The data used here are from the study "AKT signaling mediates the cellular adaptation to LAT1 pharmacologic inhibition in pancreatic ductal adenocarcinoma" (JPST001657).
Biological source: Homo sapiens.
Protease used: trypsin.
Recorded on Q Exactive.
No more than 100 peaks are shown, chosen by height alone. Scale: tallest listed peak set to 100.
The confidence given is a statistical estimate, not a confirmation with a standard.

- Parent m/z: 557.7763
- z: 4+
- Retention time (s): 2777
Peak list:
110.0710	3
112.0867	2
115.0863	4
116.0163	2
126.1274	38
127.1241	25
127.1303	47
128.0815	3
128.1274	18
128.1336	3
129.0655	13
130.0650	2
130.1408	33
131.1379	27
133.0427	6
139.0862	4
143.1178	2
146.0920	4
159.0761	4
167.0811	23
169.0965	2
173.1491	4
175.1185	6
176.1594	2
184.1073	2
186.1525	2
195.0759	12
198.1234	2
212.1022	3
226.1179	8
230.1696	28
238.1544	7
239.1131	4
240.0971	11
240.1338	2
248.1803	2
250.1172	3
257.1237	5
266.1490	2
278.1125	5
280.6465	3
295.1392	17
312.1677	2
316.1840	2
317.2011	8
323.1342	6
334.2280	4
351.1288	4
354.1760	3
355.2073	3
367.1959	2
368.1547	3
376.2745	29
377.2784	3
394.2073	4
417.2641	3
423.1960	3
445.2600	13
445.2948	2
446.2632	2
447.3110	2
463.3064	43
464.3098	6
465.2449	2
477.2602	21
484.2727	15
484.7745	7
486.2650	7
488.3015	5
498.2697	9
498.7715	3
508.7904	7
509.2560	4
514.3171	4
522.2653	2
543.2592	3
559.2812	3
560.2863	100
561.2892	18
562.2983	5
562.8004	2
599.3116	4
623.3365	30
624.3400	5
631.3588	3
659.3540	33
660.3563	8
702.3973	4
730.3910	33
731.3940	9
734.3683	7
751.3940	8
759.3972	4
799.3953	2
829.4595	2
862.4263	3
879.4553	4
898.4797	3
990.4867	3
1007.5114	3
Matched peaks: y1 at 376.2745 | y2 at 463.3064 | y3 at 623.3365 | y4 at 751.3940 | y5 at 879.4553 | y6 at 1007.5114 | b1 at 317.2011 | b2 at 445.2600 | b3 at 560.2863 | b4 at 659.3540 | b5 at 730.3910 | b6 at 829.4595 | y2-H2O at 445.2948 | y4-NH3 at 734.3683 | y4-H2O++ at 367.1959 | y5-NH3 at 862.4263 | y6-NH3 at 990.4867 | b3-NH3 at 543.2592 | b7-H3PO4 at 898.4797 | a2 at 417.2641 | a4 at 631.3588 | a5 at 702.3973 | int. PQ-CO at 198.1234 | int. PQ at 226.1179 | int. QQ at 257.1237 | int. PQQ at 354.1760 | immonium C(cam) at 133.0427 | whole tag at 230.1696 | reporter at 126.1274 | reporter at 127.1241 | reporter at 127.1303 | reporter at 128.1274 | reporter at 128.1336 | reporter at 130.1408 | reporter at 131.1379 | y1 isotope at 377.2784 | b2 isotope at 446.2632 | y2 isotope at 464.3098 | b3 isotope at 561.2892 | y3 isotope at 624.3400 | b4 isotope at 660.3563 | b5 isotope at 731.3940
Candidate sequences:
* (tmt)-SQDVAVS(ph)PQQQQC(cam)SK(tmt)	99%
Modified residues: a TMT 6/10/11-plex tag on the N-terminus, phosphorylation on S7, carbamidomethylation on C13 and a TMT 6/10/11-plex tag on K15 | Molecular formula: C83[13C]8H153N24[15N]2O34PS | Calculated monoisotopic mass: 2227.0710 Da | Mass error: +2.3 ppm | Explained intensity: 68% | Cleavages seen: 12 of 14 | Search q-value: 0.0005 | Protein match: Enhancer of mRNA-decapping protein 3 (EDC3, Q96F86) | Location: 125-139 | Observed mass: 2227.076 Da | Residues whose order the peaks leave open: S7-Q9